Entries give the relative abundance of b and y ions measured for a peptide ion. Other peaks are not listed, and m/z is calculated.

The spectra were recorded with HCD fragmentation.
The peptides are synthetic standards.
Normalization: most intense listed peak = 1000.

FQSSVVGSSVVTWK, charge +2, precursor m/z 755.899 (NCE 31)
147.113; 90 = y1
276.134; 1000 = b2
333.192; 224 = y2
363.166; 185 = b3
434.240; 486 = y3
450.198; 47 = b4
533.308; 293 = y4
549.267; 41 = b5
632.377; 67 = y5
648.335; 13 = b6
719.409; 110 = y6
806.441; 138 = y7
863.462; 903 = y8
962.531; 838 = y9
1061.599; 204 = y10
1148.631; 255 = y11
1235.663; 788 = y12

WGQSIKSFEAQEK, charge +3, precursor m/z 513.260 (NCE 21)
147.113; 34 = y1
244.108; 98 = b2
276.155; 16 = y2
372.167; 61 = b3
376.185; 20 = y6^2
394.208; 18 = b7^2
404.214; 14 = y3
419.701; 18 = y7^2
459.199; 14 = b4
467.743; 12 = b8^2
475.251; 100 = y4
483.748; 60 = y8^2
532.264; 27 = b9^2
540.290; 46 = y9^2
572.283; 20 = b5
583.806; 307 = y10^2
604.294; 119 = y5
631.812; 13 = b11^2
647.836; 332 = y11^2
676.346; 1000 = y12^2
696.333; 17 = b12^2
700.378; 14 = b6
751.362; 43 = y6
838.394; 101 = y7

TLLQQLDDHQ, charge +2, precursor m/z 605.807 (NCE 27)
147.076; 42 = y1
215.139; 1000 = b2
284.135; 116 = y2
314.140; 5 = y5^2
328.223; 203 = b3
378.170; 21 = y6^2
399.162; 115 = y3
442.199; 81 = y7^2
456.282; 60 = b4
498.741; 217 = y8^2
514.189; 284 = y4
532.772; 9 = b9^2
555.283; 32 = y9^2
584.340; 33 = b5
627.273; 360 = y5
697.424; 15 = b6
755.332; 500 = y6
812.451; 11 = b7
883.390; 302 = y7
996.474; 562 = y8
1064.537; 12 = b9
1109.559; 12 = y9

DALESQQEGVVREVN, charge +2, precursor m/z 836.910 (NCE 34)
133.061; 161 = y1
187.071; 1000 = b2
232.129; 24 = y2
300.155; 875 = b3
429.198; 333 = b4
516.230; 117 = b5
517.273; 562 = y4
616.341; 469 = y5
644.289; 73 = b6
656.828; 22 = b12^2
715.410; 93 = y6
772.431; 620 = y7
901.474; 390 = y8
1029.532; 333 = y9
1157.591; 135 = y10
1244.623; 401 = y11
1312.649; 22 = b12
1373.666; 119 = y12

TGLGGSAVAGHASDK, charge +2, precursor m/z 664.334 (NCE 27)
147.113; 177 = y1
159.076; 286 = b2
272.160; 333 = b3
329.182; 173 = b4
349.172; 240 = y3
386.203; 105 = b5
420.209; 176 = y4
500.246; 81 = y11^2
528.757; 588 = y12^2
544.273; 88 = b7
557.268; 128 = y5
585.299; 789 = y13^2
613.810; 296 = y14^2
614.289; 553 = y6
643.341; 233 = b8
685.326; 781 = y7
714.378; 90 = b9
784.395; 546 = y8
855.432; 578 = y9
908.458; 86 = b11
942.464; 275 = y10
979.496; 138 = b12
999.485; 460 = y11
1056.507; 1000 = y12

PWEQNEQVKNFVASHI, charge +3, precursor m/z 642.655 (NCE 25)
132.102; 311 = y1
269.161; 188 = y2
284.139; 372 = b2
413.182; 118 = b3
427.230; 232 = y4
693.362; 157 = y12^2
757.392; 272 = y13^2
787.410; 243 = y7
821.913; 1000 = y14^2
914.952; 474 = y15^2

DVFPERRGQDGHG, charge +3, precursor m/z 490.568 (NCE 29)
213.098; 64 = y2
215.103; 220 = b2
270.120; 153 = y3
362.171; 59 = b3
363.668; 17 = y7^2
441.718; 463 = y8^2
450.738; 42 = b7^2
459.224; 15 = b4
543.278; 65 = b9^2
554.766; 415 = y10^2
588.266; 28 = b5
600.791; 455 = b10^2
628.300; 689 = y11^2
629.302; 1000 = b11^2
677.834; 21 = y12^2
697.832; 22 = b12^2

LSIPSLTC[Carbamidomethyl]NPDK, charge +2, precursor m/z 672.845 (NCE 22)
147.113; 13 = y1
201.123; 78 = b2
314.207; 43 = b3
359.193; 18 = y3
411.260; 10 = b4
473.235; 10 = y4
498.292; 6 = b5
516.245; 1000 = y9^2
572.787; 205 = y10^2
611.376; 10 = b6
616.303; 9 = y11^2
633.266; 15 = y5
734.314; 42 = y6
847.398; 18 = y7
934.430; 28 = y8
986.498; 4 = b9
1031.483; 451 = y9
1144.567; 16 = y10
1198.577; 5 = b11
1231.599; 9 = y11